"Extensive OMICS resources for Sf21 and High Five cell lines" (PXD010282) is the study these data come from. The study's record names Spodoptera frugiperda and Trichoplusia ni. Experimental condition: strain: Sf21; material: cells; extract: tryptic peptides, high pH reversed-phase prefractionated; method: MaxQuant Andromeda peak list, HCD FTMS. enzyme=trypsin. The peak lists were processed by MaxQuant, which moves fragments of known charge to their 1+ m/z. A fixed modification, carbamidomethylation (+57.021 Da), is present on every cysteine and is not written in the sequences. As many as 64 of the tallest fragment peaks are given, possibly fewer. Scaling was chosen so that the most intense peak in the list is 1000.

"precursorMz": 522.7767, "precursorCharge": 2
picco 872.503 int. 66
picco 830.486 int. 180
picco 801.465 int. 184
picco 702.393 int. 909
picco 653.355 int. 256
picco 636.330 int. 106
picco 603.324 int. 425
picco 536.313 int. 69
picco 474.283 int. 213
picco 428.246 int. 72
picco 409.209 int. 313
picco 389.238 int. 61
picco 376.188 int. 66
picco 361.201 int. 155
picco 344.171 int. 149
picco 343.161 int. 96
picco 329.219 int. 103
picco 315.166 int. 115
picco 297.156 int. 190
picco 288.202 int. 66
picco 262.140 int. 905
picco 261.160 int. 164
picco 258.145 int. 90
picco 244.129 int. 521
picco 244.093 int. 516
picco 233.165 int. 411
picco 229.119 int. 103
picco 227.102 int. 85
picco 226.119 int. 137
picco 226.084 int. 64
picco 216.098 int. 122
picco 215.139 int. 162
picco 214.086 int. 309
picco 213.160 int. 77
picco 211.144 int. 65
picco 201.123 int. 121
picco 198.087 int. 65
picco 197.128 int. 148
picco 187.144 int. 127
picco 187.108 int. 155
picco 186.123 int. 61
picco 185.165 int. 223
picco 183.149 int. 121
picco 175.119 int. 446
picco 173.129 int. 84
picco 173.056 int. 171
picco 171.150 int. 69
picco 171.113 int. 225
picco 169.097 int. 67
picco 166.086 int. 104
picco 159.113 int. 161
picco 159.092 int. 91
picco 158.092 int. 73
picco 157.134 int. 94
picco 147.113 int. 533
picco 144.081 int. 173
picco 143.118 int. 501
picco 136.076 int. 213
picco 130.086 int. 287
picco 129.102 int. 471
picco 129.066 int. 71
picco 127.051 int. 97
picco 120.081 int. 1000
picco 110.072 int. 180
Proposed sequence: GDAVVELWR, probability 99%
Formula: C47H73N13O14 | Theoretical neutral mass: 1043.5400 Da | Error: -1.1 ppm | Explained intensity: 28% | Backbone bonds with an ion: 7 of 8 | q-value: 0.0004 | Organism: Spodoptera frugiperda | Residues whose order the peaks leave open: G1-D2
Interpreted peaks: 175.119 = y1, 361.201 = y2, 474.283 = y3, 603.324 = y4, 702.393 = y5, 801.465 = y6, 872.503 = y7, 173.056 = b2, 244.093 = b3, 343.161 = b4, 158.092 = y1-NH3, 344.171 = y2-NH3, 226.084 = b3-H2O, 216.098 = a3, 315.166 = a4, 159.092 = immonium W